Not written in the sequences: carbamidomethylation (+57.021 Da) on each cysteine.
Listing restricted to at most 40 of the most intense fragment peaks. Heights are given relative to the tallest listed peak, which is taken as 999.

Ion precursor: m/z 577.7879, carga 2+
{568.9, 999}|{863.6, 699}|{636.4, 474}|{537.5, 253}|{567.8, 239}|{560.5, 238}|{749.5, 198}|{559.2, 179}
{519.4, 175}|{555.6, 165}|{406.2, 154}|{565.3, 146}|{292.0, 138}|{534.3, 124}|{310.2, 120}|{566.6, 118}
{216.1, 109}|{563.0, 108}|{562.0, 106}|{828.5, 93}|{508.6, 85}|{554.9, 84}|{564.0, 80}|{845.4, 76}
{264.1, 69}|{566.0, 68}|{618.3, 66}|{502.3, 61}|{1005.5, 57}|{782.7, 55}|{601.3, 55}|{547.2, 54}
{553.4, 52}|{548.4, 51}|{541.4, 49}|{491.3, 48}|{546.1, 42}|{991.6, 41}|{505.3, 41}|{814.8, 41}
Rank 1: CMNIVNIYK
Probability: 0.99
Modifications: only the fixed ones; Elemental formula: C50H83N13O14S2; Error: -1.0 ppm; Intensity explained: 59%; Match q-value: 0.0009; Protein: Carbamoyl phosphate synthase arginine-specific large chain (CPA2, P03965); Position in protein: 479-487; Protein's organism: Saccharomyces cerevisiae
Annotated peaks: 264.1: a2 | 292.0: b2 | 310.2: y2 | 406.2: b3 | 491.3: a4 | 502.3: b4-NH3 | 537.5: y4 | 568.9: prec-H2O++ | 601.3: b5-NH3 | 618.3: b5 | 636.4: y5 | 749.5: y6 | 828.5: b7-NH3 | 845.4: b7 | 863.6: y7 | 991.6: b8-NH3

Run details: The sample under study is from Saccharomyces cerevisiae. Digest: trypsin. What were the spectra measured on? LTQ Orbitrap. Low-resolution MS/MS; allow 0.5 m/z on fragment masses.